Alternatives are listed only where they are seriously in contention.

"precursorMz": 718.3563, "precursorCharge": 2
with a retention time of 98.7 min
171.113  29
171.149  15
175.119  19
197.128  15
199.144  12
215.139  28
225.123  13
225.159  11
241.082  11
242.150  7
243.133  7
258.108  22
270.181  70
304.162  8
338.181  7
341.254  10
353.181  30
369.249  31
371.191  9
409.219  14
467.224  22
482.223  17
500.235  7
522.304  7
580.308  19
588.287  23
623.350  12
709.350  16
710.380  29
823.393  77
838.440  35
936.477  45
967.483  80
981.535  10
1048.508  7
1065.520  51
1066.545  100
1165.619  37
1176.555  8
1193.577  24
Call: ELQEINELYER - confident, 99%
Mods: none | Chemical formula: C62H98N16O23 | Calculated monoisotopic mass: 1434.6991 Da | Explained intensity: 45% | Backbone bonds with an ion: 9 of 10 | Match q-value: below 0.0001 | From protein: Peptide chain release factor 1 (prfA, O67032) | Residues the ladder does not order: E1-L2
Marked peaks: y_1 = 175.119, y_2 = 304.162, y_3 = 467.224, y_4 = 580.308, y_5 = 709.350, y_6 = 823.393, y_7 = 936.477, y_8 = 1065.520, y_9 = 1193.577, b_2 = 243.133, b_3 = 371.191, b_4 = 500.235, y_9-NH3 = 1176.555, y_9-H2O^2 = 588.287, b_2-H2O = 225.123, b_3-H2O = 353.181, b_4-H2O = 482.223, a_2 = 215.139, int(LQ) = 242.150, int(QE) = 258.108
Likely also present: GIVVVEQSTIAYR, 2+, precursor 717.90. Ions: b_2 = 171.113, b_3 = 270.181, y_2 = 338.181, b_4 = 369.249, y_3 = 409.219, y_4 = 522.304, y_5 = 623.350, y_6 = 710.380, y_7 = 838.440, y_8 = 967.483, y_9 = 1066.545, y_10 = 1165.619

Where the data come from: Sample organism: Aquifex aeolicus. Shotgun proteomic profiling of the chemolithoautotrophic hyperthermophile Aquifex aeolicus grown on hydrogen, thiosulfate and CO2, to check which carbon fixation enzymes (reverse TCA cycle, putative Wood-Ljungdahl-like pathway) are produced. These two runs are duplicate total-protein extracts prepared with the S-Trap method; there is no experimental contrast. Sample details: strain: VF5; material: cells; medium: SME mineral medium with thiosulfate under H2/CO2; time: late exponential phase; extract: total protein extract (5% SDS), S-Trap digestion. The proteins underwent trypsin digestion. Precursors were fragmented using HCD; instrument: Q Exactive.